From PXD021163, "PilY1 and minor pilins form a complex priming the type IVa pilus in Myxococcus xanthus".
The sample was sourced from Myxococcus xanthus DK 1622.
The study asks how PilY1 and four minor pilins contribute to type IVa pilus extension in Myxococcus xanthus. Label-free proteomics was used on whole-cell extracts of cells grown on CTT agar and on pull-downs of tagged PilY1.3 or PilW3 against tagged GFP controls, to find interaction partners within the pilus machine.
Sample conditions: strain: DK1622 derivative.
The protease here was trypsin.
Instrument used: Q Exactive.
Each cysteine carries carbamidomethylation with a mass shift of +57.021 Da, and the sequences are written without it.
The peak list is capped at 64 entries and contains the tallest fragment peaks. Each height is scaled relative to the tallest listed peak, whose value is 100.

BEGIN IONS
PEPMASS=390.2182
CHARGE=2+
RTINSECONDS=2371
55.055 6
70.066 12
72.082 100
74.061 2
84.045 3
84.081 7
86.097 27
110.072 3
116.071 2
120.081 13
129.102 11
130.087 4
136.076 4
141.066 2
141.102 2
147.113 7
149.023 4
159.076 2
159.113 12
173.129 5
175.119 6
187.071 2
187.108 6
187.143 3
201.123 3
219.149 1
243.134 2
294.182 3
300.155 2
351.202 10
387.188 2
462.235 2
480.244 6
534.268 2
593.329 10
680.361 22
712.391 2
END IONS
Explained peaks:
72.08	imm V
86.10	imm L/I
680.36	y6
120.08	imm F
159.11	a2
129.10	y1-18
593.33	y5
351.20	y3
147.11	y1
84.08	imm K-17
187.11	b2
480.24	y4
173.13	internal SL-28
130.09	y1-17
201.12	internal SL
84.05	imm E-18
294.18	y2
462.24	y4-18
300.16	internal LEG
187.07	internal EG
243.13	internal LE
387.19	internal SLEG
159.08	internal EG-28
Possible peptides:
1) VSLEGFK (prob. 99%)
Elemental formula: C36H58N8O11 | Share of listed intensity explained: 83% | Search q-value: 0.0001 | Species: Myxococcus xanthus | Measured neutral mass: 778.422 Da | Order not shown by the fragments: none